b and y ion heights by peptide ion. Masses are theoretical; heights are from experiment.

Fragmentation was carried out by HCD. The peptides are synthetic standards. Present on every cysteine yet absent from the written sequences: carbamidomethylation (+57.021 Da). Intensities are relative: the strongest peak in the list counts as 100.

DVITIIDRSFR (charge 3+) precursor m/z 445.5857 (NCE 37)
175.119; 28% "y1+" | 215.103; 24% "b2+" | 283.164; 61% "y4++" | 322.187; 4% "y2+" | 328.187; 1% "b3+"
340.677; 4% "y5++" | 397.219; 14% "y6++" | 409.219; 14% "y3+" | 429.234; 1% "b4+" | 453.761; 28% "y7++"
504.285; 100% "y8++" | 507.285; 1% "b9++" | 560.827; 96% "y9++" | 565.320; 6% "y4+" | 610.362; 1% "y10++"
680.347; 2% "y5+" | 793.432; 3% "y6+" | 906.516; 2% "y7+" | 1007.563; 1% "y8+"

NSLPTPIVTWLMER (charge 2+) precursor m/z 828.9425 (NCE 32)
175.119; 6% "y1+" | 202.082; 24% "b2+" | 304.162; 2% "y2+" | 315.166; 36% "b3+" | 412.219; 1% "b4+"
435.202; 4% "y3+" | 513.267; 1% "b5+" | 548.286; 6% "y4+" | 572.813; 20% "y9++" | 623.337; 2% "y10++"
671.863; 2% "y11++" | 728.405; 2% "y12++" | 734.365; 8% "y5+" | 822.472; 1% "b8+" | 835.413; 21% "y6+"
934.482; 23% "y7+" | 1047.566; 6% "y8+" | 1144.618; 47% "y9+" | 1245.666; 8% "y10+" | 1342.719; 100% "y11+"
1455.803; 1% "y12+"

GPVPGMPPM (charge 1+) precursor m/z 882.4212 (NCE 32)
155.081; 5% "b2+" | 247.111; 17% "y2+" | 254.150; 2% "b3+" | 344.164; 100% "y3+" | 351.203; 5% "b4+"
408.224; 2% "b5+" | 539.265; 12% "b6+" | 629.279; 20% "y6+"

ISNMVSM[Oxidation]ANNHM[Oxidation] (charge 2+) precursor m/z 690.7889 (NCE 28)
166.053; 100% "y1+" | 315.166; 19% "b3+" | 446.207; 11% "b4+" | 533.709; 9% "y9++" | 602.235; 21% "y5+"
634.247; 16% "y11++" | 749.271; 12% "y6+" | 836.303; 71% "y7+" | 935.371; 30% "y8+" | 1066.411; 13% "y9+"
1215.525; 24% "b11+"